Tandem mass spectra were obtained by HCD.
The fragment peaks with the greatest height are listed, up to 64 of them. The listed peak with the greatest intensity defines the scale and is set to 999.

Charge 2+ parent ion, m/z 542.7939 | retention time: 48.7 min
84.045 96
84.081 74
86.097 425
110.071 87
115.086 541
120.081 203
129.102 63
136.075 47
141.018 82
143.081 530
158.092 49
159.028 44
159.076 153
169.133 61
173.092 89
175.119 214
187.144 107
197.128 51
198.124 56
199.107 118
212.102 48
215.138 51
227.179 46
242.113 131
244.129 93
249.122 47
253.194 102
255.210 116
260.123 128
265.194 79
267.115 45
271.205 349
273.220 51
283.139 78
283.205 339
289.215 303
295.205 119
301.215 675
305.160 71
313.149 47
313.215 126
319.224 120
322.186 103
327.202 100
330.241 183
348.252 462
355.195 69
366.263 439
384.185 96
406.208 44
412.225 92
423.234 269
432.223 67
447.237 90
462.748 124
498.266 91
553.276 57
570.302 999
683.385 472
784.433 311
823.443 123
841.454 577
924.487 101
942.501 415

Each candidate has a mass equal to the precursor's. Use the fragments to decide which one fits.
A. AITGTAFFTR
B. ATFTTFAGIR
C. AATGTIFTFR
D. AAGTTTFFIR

Candidate C. Compare the matched b and y ions: 3 for A, 2 for B, 10 for C and 5 for D.

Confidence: very strong
Fragment matches: {"imm(L/I)": 86.097, "a2": 115.086, "imm(F)": 120.081, "b2": 143.081, "y1-17": 158.092, "int TG": 159.076, "int AT": 173.092, "y1": 175.119, "int TI-28": 187.144, "int TI-18": 197.128, "int TI": 215.138, "int TGT-18": 242.113, "b3": 244.129, "int FT": 249.122, "int TGT": 260.123, "b4-18": 283.139, "y2-17": 305.160, "y2": 322.186, "b5-18": 384.185, "y3-17": 406.208, "y7-18^2": 412.225, "y3": 423.234, "y8-18^2": 462.748, "y9-18^2": 498.266, "y4-17": 553.276, "y4": 570.302, "y5": 683.385, "y6": 784.433, "y7-18": 823.443, "y7": 841.454, "y8-18": 924.487, "y8": 942.501}